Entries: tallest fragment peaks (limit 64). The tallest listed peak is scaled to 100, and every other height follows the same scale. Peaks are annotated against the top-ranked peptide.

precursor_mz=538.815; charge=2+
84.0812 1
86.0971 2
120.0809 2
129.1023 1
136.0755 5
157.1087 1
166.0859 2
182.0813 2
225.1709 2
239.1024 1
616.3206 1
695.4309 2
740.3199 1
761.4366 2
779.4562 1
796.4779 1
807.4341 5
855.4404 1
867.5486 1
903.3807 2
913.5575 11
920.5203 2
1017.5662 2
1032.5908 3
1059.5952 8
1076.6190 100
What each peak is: 86.0971: imm(L/I); 136.0755: imm(Y); 182.0813: y1+; 695.4309: b6+; 779.4562: b7-NH3+; 796.4779: b7+; 807.4341: y7+; 920.5203: y8+; 1076.6190: p+
What it could be:
#1 RLPATRTVY (90%)
Formula: C48H81N15O13
Calculated mass: 1075.6138 Da
Backbone bonds with an ion: 5 of 8
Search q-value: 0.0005
Source protein: Cell cycle regulator of non-homologous end joining (CYREN, Q9BWK5)
Taxon: Homo sapiens
Order not fixed by the main ion series: P3-R6

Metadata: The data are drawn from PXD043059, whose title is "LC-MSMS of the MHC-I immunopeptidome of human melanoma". Sampled organism(s): Homo sapiens. Recorded for this sample: extract: MHC class I immunoprecipitated peptides. No protease step here; the peptides were measured undigested. MS used: orbitrap.